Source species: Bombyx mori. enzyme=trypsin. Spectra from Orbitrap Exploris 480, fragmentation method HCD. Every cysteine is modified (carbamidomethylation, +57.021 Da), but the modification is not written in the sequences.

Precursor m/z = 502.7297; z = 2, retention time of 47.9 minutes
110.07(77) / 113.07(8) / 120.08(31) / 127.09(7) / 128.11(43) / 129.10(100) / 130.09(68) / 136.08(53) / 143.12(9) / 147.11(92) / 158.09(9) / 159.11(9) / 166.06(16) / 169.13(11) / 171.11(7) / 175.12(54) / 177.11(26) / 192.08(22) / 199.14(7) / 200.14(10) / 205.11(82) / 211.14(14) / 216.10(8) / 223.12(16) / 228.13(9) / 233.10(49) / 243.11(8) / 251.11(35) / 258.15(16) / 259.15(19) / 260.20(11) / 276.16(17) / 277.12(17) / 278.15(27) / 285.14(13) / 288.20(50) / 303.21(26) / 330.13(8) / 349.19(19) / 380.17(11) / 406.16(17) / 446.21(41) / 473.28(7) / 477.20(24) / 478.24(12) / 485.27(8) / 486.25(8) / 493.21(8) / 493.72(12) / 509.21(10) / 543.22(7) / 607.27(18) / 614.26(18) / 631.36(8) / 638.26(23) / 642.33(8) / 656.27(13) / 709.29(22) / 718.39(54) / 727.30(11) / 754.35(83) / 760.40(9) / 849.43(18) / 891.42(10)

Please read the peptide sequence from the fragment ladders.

A neutral mass of 1003.445 Da follows from the precursor at m/z 502.7297 with charge 2+.

y series, read from the C-terminus, starting from water plus a proton (19.018):
y1 147.11: +128.09 = K
y2 278.15: +131.04 = M
y3 349.19: +71.04 = A
y4 478.24: +129.05 = E
y5 607.27: +129.03 = E
y6 754.35: +147.08 = F
End of the y ladder to MH+: 250.10 = maybe S + Y; order not shown

b ions: N-terminus first, starting mass one proton (1.007):
b2 251.11: +250.10 = maybe S + Y; order not shown
b 656.27: +405.16 = an unread stretch
b 727.30: +71.03 = A
Gap between the last b ion and the whole peptide (MH+, less water): 259.14 = maybe K + M; order not shown

What the steps support is <250.10>FEEAMK; they leave the rest open.

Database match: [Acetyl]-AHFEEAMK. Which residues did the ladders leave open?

The gap of 250.10 is [Acetyl]-AH, calculated 250.107.
Peptide mass: 1003.443 Da (calculated).

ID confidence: probable
Peak annotations: y1-H2O = 129.10, y1 = 147.11, y6 = 754.35, imm(H) = 110.07, y1-NH3 = 130.09, b2-H2O = 233.10, y7²⁺ = 446.21, b2 = 251.11, imm(F) = 120.08, y2 = 278.15, internal FEEA = 477.20, b5-H2O = 638.26, b6-H2O = 709.29, y3 = 349.19, y5 = 607.27, internal FEE = 406.16, internal FE = 277.12, a2 = 223.12, internal HF = 285.14, b5 = 656.27, precursor-H2O²⁺ = 493.72, y4 = 478.24, b6 = 727.30, b3-H2O = 380.17, b4-H2O = 509.21, internal EEA = 330.13